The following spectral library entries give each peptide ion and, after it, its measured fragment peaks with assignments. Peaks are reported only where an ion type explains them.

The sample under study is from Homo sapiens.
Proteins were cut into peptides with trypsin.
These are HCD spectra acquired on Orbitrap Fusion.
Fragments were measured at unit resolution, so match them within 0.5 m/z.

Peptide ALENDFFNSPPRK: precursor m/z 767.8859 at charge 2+
129.1,0.30 y1-H2O
147.1,0.16 y1
157.1,0.86 a2
185.1,0.59 b2
314.2,0.14 b3
383.2,0.09 y3-NH3
400.3,0.24 y3
497.4,1.00 y4
498.3,0.29 y4 isotope
526.3,0.17 b5-NH3
543.2,0.21 b5
584.4,0.64 y5
585.4,0.16 y5 isotope
611.5,0.31 y10++
676.0,0.47 y11++
698.4,0.75 y6
699.4,0.27 y6 isotope
828.5,0.22 y7-NH3
837.3,0.21 b7
845.6,0.83 y7
846.5,0.40 y7 isotope
975.5,0.20 y8-NH3
992.6,0.78 y8
993.6,0.32 y8 isotope
1107.6,0.41 y9
1108.6,0.16 y9 isotope
1221.6,0.60 y10
1222.7,0.31 y10 isotope
1332.7,0.14 y11-H2O
1333.8,0.10 y11-H2O isotope
1350.6,0.55 y11
1351.7,0.21 y11 isotope
Estimated probability: 99%

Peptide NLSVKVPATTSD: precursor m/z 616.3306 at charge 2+
200.2,1.00 a2
221.1,0.30 y2
228.1,0.35 b2
315.1,0.16 b3
322.1,0.11 y3
396.1,0.15 b4-H2O
414.3,0.19 b4
591.3,0.54 y6
641.4,0.22 b6
910.6,0.15 b9
1004.5,0.34 y10
1005.5,0.17 y10 isotope
1011.5,0.06 b10
Estimated probability: 99%